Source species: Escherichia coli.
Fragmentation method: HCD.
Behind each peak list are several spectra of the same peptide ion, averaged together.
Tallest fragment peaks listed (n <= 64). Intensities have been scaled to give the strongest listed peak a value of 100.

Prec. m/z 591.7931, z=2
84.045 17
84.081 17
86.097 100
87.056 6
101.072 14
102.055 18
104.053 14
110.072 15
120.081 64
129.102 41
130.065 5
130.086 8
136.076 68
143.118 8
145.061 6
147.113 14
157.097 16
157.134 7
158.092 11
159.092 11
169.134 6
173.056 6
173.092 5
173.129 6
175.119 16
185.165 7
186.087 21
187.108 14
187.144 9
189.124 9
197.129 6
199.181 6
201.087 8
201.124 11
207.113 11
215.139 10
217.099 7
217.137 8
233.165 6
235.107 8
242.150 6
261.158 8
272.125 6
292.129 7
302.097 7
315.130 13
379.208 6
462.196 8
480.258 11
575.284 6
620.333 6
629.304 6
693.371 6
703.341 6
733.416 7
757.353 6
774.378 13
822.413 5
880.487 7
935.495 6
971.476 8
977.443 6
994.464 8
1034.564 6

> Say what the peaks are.
y2 189.124, b2 186.087, b3 315.130, b4 462.196, b5 575.284, b6 703.341, b7 774.378, b9 994.464, b7-NH3 757.353, b9-NH3 977.443, a1 87.056, a2 158.092, int GV-CO 129.102, int GV 157.097, int AE-CO 173.092, int AE 201.087, int AY-CO 207.113, int FL-CO 233.165, int AY 235.107, int LQ 242.150, int FL 261.158, int AYG 292.129, imm(E-H2O) 84.045, imm(L/I) 86.097, imm(Q) 101.072, imm(E) 102.055, imm(F) 120.081, imm(Y) 136.076

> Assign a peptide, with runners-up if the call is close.
- NAEFLQAYGVA, 0.99

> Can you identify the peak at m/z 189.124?
The ion observed at m/z 189.124 is y2. It represents the last 2 residues (VA), charge 1+.

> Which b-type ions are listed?
b2, b3, b4, b5, b6, b7 and b9.

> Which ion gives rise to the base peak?
For m/z 86.097, the assignment is imm(L/I): the immonium ion of leucine or isoleucine.

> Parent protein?
Thiol peroxidase (tpx, P0A862), residues 111 to 121.